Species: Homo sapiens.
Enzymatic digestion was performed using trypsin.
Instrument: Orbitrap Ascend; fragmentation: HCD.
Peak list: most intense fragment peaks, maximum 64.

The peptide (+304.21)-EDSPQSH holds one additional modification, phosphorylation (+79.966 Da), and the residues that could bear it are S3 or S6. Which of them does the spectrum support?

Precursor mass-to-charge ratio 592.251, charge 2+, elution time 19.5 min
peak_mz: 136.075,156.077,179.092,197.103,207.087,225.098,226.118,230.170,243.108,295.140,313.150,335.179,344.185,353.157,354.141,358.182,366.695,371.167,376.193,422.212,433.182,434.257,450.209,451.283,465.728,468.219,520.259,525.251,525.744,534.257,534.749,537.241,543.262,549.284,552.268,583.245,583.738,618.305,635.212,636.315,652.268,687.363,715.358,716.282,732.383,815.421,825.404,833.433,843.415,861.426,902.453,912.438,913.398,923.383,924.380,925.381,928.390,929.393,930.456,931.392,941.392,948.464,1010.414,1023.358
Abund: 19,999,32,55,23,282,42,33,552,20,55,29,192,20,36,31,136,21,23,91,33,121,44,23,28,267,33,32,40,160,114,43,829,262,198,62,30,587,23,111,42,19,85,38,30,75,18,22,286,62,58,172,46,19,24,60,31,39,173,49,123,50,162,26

The signal assigned to y2+ at 243.108, y4+ at 468.219 and b5+ at 941.392 is compatible with S3 and not with S6. S3 bears the modification, and the peptide is (+304.21)-EDS(+79.97)PQSH.

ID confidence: high, 99%
Peak annotations:
y1+ +H: 156.08
y2+ +S: 243.11
y3+ +Q: 371.17
y4+ +P: 468.22
y5+ +S(+79.97): 635.21
b1+ +(+304.21)-E: 434.26
b2+ +D: 549.28
b3+ +S(+79.97): 716.28
b5+ +PQ: 941.39
y2-H2O+: 225.10
y3-H2O+: 353.16
y3-NH3+: 354.14
y4-H2O+: 450.21
y5-H3PO4+: 537.24
y6-H3PO4+: 652.27
b3-H3PO4+: 618.31
b4-H3PO4+: 715.36
b5-H3PO4+: 843.42
b5-H2O+: 923.38
b6-H3PO4+: 930.46
b6-H2O+: 1010.41
a5+: 913.40
prec-H3PO4++: 543.26
prec-H2O++: 583.25
prec-NH3++: 583.74
int. PQ: 226.12
int. PQS-H2O: 295.14
int. PQS: 313.15